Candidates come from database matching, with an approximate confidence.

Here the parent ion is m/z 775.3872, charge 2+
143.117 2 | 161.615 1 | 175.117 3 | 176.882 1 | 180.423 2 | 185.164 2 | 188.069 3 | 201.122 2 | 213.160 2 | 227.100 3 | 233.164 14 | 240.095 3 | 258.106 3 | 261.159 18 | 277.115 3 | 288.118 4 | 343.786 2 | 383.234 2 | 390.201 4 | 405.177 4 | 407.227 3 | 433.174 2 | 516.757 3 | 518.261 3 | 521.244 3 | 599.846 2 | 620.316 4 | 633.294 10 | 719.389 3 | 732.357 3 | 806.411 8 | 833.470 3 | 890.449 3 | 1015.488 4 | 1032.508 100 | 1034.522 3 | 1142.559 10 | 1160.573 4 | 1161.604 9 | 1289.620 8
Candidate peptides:
- IFEQPESVVNTMR, probability 99%
Mods: none
Chemical formula: C67H108N18O22S
Matched intensity: 77%
Bond coverage: 8 of 12
Protein match: Glutamine--fructose-6-phosphate aminotransferase [isomerizing] 1 (GFPT1, Q06210)
Organism: Homo sapiens
Observed mass: 1548.760 Da
Specificity: one end was not made by the enzyme
Stretches of unproven order: I1-F2, P5-E6, N10-M12
Annotated peaks: 1032.508 = y9, 261.159 = b2, 233.164 = a2, 1142.559 = y10-18, 1289.620 = y11, 806.411 = y7, 1015.488 = y9-17, 620.316 = y5, 1160.573 = y10, 390.201 = b3, 405.177 = FEQ internal, 227.100 = PE internal, 240.095 = EQ-18 internal, 258.106 = EQ internal, 277.115 = FE internal, 521.244 = y4, 516.757 = y9(2+), 719.389 = y6, 518.261 = b4, 175.117 = y1

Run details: Derived from Homo sapiens. The study develops a BioID proximity-labelling design for endogenous p53 in which a T2A-BirA* module is knocked into the TP53 locus and a base editor converts T2A cleavage into a p53-BirA* fusion, giving isogenic control and bait populations. Endogenous-design samples are compared with forced overexpression of p53-BirA* and parental controls by label-free quantification after doxorubicin treatment, in biological triplicate. Sample conditions: strain: HCT116; material: cells; treatment: doxorubicin and biotin; dose: doxorubicin 1 µM; biotin 50 µM; time: 24 h; medium: McCoy's 5A with dialyzed FBS; extract: streptavidin enrichment of biotinylated proteins. Proteins were subjected to digestion with trypsin. Tandem mass spectra were obtained on Q Exactive. Charge deconvolution was applied to those fragments whose charge was readable.